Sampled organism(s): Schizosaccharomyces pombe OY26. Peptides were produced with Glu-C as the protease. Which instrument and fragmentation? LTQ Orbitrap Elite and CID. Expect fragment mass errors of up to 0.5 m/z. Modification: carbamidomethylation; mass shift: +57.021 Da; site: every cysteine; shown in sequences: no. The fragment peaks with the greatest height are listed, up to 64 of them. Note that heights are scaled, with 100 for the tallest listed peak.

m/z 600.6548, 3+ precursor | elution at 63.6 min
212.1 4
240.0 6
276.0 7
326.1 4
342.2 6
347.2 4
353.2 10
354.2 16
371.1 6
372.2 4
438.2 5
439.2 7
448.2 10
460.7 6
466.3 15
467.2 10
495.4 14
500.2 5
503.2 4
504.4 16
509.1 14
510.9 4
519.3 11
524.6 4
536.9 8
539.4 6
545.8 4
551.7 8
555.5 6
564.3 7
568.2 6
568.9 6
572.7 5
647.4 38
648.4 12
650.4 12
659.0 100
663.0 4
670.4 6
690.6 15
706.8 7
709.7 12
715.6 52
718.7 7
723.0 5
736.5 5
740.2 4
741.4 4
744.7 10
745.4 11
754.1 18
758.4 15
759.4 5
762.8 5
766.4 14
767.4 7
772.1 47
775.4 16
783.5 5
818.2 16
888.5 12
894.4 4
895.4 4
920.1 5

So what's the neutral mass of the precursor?
1798.943 Da = 3 × (m/z − 1.00728).

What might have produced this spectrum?
1. QELLDGQKLQGAATAKE	99%

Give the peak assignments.
y3 347.2; y4 448.2; y5 519.3; y7 647.4; y8 775.4; y9 888.5; y10++ 509.1; y13++ 659.0; y14++ 715.6; y15++ 772.1; y8-NH3 758.4; b3-H2O 353.2; b3-NH3 354.2; b4-H2O 466.3; b7-H2O 766.4; b9-H2O++ 504.4; b15-H2O++ 754.1; b16-H2O++ 818.2; y7 isotope 648.4; y8-NH3 isotope 759.4

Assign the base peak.
mz=659.0; ion=y13++; description=the last 13 residues (DGQKLQGAATAKE), charge 2+

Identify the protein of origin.
Glycerol-3-phosphate dehydrogenase [NAD(+)] 2 (gpd2, Q09845), residues 320 to 336.

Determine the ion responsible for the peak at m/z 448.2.
The m/z 448.2 peak is y4, meaning the last 4 residues (TAKE), charge 1+.